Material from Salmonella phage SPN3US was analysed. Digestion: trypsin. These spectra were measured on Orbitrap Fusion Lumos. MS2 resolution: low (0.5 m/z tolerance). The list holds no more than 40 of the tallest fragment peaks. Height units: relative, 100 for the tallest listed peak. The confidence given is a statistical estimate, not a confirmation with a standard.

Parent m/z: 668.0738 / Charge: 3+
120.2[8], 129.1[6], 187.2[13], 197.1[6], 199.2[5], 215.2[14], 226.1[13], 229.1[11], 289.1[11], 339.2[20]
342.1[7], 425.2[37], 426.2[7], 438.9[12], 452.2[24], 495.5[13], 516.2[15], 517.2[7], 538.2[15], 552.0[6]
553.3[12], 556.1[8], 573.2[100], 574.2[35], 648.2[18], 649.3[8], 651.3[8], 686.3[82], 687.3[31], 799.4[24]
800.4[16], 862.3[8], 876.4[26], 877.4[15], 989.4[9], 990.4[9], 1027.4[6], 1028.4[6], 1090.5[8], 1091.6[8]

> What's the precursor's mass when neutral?
2001.200 Da. Working: subtract the proton mass 1.00728 from the m/z, then multiply by 3.

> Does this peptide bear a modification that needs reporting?
No.

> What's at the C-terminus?
R (arginine).

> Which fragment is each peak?
573.2 = y6 | 686.3 = y7 | 574.2 = y6 M+1 | 687.3 = y7 M+1 | 799.4 = y8 | 648.2 = b6-H2O | 516.2 = y5 | 553.3 = b5 | 289.1 = y3 | 556.1 = y6-NH3 | 1090.5 = b10 | 517.2 = y5 M+1 | 1027.4 = y10 | 197.1 = b2-H2O

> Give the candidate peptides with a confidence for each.
ITPQLLPVIDLLIGNLGGR
Probability correct: 99%